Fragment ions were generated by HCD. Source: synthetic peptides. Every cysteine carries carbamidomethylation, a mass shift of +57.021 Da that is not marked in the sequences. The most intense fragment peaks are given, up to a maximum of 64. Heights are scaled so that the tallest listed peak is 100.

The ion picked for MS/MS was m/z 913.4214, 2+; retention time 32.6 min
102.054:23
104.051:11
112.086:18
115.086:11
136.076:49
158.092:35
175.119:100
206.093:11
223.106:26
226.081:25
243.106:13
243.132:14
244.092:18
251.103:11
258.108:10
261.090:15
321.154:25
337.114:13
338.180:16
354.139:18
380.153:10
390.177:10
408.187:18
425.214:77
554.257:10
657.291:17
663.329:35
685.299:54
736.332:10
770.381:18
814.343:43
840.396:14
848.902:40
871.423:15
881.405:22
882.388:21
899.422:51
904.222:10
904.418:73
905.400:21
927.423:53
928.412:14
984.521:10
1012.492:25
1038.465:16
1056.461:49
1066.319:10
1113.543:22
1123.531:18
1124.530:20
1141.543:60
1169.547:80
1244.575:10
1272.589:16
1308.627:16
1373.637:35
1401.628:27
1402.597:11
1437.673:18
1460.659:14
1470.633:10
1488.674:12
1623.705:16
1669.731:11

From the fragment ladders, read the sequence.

The 2+ precursor ion, m/z 913.4214, has neutral mass 1824.828 Da.

y series, reading in from the C-terminus, initial value water plus a proton (19.018):
y1 175.119: +156.101 = R
y2 338.180: +163.061 = Y
y3 425.214: +87.034 = S
y4 554.257: +129.043 = E
y5 685.299: +131.042 = M
y6 814.343: +129.044 = E
y7 927.423: +113.080 = L/I
y8 1056.461: +129.038 = E
y9 1169.547: +113.086 = L/I
Remaining mass between the last y ion and MH+: 656.29 = an unread stretch

b series, N-terminal residue first, counted from a proton (1.007):
b2 244.092: +243.085 = a gap (could be D + Q, or E + N, or G + W, in either order)
b 657.291: +413.199 = an unread stretch
b 770.381: +113.090 = L/I
b 899.422: +129.041 = E
b 1012.492: +113.070 = L/I
b 1141.543: +129.051 = E
b 1272.589: +131.046 = M
b 1401.628: +129.039 = E
b 1488.674: +87.046 = S
What is left from the last b ion to MH+ less water: 319.15 = a gap (could be R + Y, in either order)

Putting the steps together: [gap 243.085][gap 413.199]LELEMESYR. This is not a full sequence. Mass does not tell L from I, so L stands for either.

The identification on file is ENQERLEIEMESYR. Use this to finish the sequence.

243.085 Da is EN, whose residues add up to 243.086.
413.199 Da is QER, whose residues add up to 413.202.
Its calculated mass is 1824.831 Da, and the precursor gives 1824.828.

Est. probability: 0.99
Assignments: y1 175.119, y9 1169.547, y3 425.214, parent-H2O++ 904.418, b9 1141.543, y5 685.299, y7 927.423, b7 899.422, immonium Y 136.076, y8 1056.461, y6 814.343, y13++ 848.902, y1-NH3 158.092, y10++ 663.329, a11 1373.637, b11 1401.628, internal SY-CO 223.106, b2-H2O 226.081, y2-NH3 321.154, b8 1012.492, a1 102.054, b7-H2O 881.405, b7-NH3 882.388, b9-NH3 1124.530, y11-NH3 1437.673, b3-H2O 354.139, b9-H2O 1123.531, y3-NH3 408.187, b2 244.092, b6 770.381, immonium R-NH3 112.086, b5 657.291, y2 338.180, y10-NH3 1308.627, y8-H2O 1038.465, b10 1272.589, internal EM 261.090, a7 871.423, y13-NH3++ 840.396, internal LE 243.132, a12 1460.659, internal NQ 243.106, b12 1488.674, internal SY 251.103, immonium M 104.051, b12-NH3++ 736.332, y4 554.257, internal QE 258.108, b12-H2O 1470.633